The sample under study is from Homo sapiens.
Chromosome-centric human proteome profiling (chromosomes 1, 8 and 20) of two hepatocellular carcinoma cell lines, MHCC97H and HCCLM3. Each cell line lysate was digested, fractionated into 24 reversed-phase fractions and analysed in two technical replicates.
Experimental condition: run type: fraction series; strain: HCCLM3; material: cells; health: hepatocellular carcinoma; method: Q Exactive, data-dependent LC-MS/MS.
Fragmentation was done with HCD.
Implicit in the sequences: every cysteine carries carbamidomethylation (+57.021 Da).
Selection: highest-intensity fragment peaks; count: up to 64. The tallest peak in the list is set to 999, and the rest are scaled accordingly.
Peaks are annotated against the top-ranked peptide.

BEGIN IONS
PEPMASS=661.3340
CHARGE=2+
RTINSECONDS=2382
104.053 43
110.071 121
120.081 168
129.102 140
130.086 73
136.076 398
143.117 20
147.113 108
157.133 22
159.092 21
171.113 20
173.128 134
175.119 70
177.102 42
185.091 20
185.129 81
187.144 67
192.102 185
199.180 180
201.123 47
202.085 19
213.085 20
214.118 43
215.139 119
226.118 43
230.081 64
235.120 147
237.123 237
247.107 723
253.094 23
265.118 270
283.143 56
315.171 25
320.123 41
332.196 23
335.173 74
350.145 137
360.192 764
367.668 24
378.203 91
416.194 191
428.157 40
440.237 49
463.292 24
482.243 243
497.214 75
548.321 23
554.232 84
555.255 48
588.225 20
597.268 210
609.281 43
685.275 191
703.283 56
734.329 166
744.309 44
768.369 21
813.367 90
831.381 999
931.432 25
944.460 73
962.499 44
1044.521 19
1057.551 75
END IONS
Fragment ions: 147.113 y(1) +K | 335.173 y(3) +GM | 482.243 y(4) +F | 597.268 y(5) +D | 734.329 y(6) +H | 367.668 y(6) 2+ | 831.381 y(7) +P | 416.194 y(7) 2+ | 944.460 y(8) +I | 1057.551 y(9) +L | 265.118 b(2) +YT | 378.203 b(3) +L | 1044.521 b(9) | 129.102 y(1)-H2O | 130.086 y(1)-NH3 | 813.367 y(7)-H2O | 247.107 b(2)-H2O | 360.192 b(3)-H2O | 237.123 a(2) | 187.144 int TL-CO | 215.139 int TL | 235.120 int PH | 253.094 int HD | 320.123 int DFG | 350.145 int PHD | 497.214 int PHDF | 554.232 int PHDFG | 685.275 int PHDFGM | 104.053 imm M | 110.071 imm H | 120.081 imm F | 136.076 imm Y
Suggested sequence: YTLIPHDFGMK (0.99)
Modifications: none; Elemental formula: C62H92N14O16S; Calculated monoisotopic mass: 1320.6536 Da